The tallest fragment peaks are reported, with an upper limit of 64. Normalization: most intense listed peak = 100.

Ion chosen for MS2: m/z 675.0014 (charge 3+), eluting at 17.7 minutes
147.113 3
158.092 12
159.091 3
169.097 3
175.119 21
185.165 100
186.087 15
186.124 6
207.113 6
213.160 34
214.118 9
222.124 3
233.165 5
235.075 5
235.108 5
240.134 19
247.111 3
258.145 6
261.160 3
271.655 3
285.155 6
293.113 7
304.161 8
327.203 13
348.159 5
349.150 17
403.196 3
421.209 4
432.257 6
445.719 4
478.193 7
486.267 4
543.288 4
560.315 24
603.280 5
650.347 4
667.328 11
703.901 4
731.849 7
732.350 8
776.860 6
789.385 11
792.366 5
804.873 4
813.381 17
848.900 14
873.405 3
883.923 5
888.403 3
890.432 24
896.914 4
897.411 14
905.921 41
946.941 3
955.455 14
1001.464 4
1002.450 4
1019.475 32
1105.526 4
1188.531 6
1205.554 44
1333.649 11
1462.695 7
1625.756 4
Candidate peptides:
- IVNAYEKWETNDQKER (confidence 99%)
Modified residues: none
Share of listed intensity explained: 90%
Taxon: Aliivibrio salmonicida
Fragment assignments: 158.092 y1-NH3 | 159.091 imm. W | 175.119 y1 | 185.165 a2 | 186.087 NA internal | 186.124 VN-CO internal | 207.113 AY-CO internal | 213.160 b2 | 214.118 VN internal | 235.108 AY internal | 240.134 EK-H2O internal | 258.145 EK internal | 271.655 y4-H2O^2 | 285.155 VNA internal | 293.113 YE internal | 304.161 y2 | 327.203 b3 | 349.150 NAY internal | 403.196 YEK-H2O internal | 421.209 YEK internal | 432.257 y3 | 445.719 y7^2 | 478.193 NAYE internal | 543.288 b5-H2O | 560.315 y4 | 603.280 y9^2 | 667.328 y10^2 | 731.849 y11^2 | 732.350 b12^2 | 789.385 y6 | 804.873 y12-NH3^2 | 813.381 y12^2 | 848.900 y13^2 | 873.405 y7-NH3 | 890.432 y7 | 896.914 y14-H2O^2 | 897.411 y14-NH3^2 | 905.921 y14^2 | 946.941 y15-NH3^2 | 955.455 y15^2 | 1001.464 y8-H2O | 1002.450 y8-NH3 | 1019.475 y8 | 1188.531 y9-NH3 | 1205.554 y9 | 1333.649 y10 | 1462.695 y11 | 1625.756 y12

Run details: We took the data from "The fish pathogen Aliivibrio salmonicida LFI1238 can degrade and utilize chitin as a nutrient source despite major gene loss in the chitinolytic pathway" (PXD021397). Sample source (organism): Aliivibrio salmonicida LFI1238. Experimental condition: strain: LFI1238; medium: minimal medium with 1% beta-chitin as sole carbon source; time: mid-exponential phase. The sample was digested using trypsin. Peptides were fragmented with HCD and the spectra were recorded on Q Exactive.